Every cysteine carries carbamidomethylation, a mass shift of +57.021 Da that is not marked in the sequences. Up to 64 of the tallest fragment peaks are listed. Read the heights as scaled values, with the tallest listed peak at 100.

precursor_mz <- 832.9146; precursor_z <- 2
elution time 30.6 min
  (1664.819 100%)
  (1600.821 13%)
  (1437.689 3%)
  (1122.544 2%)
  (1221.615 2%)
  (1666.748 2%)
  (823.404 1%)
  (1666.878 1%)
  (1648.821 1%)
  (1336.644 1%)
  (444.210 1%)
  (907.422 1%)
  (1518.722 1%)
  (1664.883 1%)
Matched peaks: [(907.42, "y8"), (1122.54, "y10 +SK"), (1221.62, "y11 +V"), (1336.64, "y12 +D"), (1437.69, "y13 +T"), (444.21, "b5"), (1518.72, "b15"), (1664.82, "precursor")]
Interpretation: AGVTDVSKEM(+15.99)GGIQEK (90%)
PTMs: oxidation on M10
Chemical formula: C68H117N19O27S
Monoisotopic mass: 1663.8087 Da
Precursor mass error: +3.6 ppm
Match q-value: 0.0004
From protein: PorT family protein (D1632_11095, A0A3M7LBI4)
Species: Chryseobacterium nematophagum
Precursor neutral mass: 1663.815 Da
Termini: one end was not made by the enzyme
Residues the ladder does not order: A1-V3, S7-K8, E9-E15

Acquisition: Sample species: Chryseobacterium nematophagum. Overnight culture supernatants were filtered and proteins precipitated with TCA, then digested with trypsin by FASP. Peptides were run by nanoLC on a C18 Aurora column coupled to a timsTOF HT in DDA-PASEF mode. Conditions of this sample: material: culture supernatant (secreted proteins); time: overnight culture; extract: TCA precipitation. For digestion, trypsin was used. Acquisition instrument: timsTOF HT.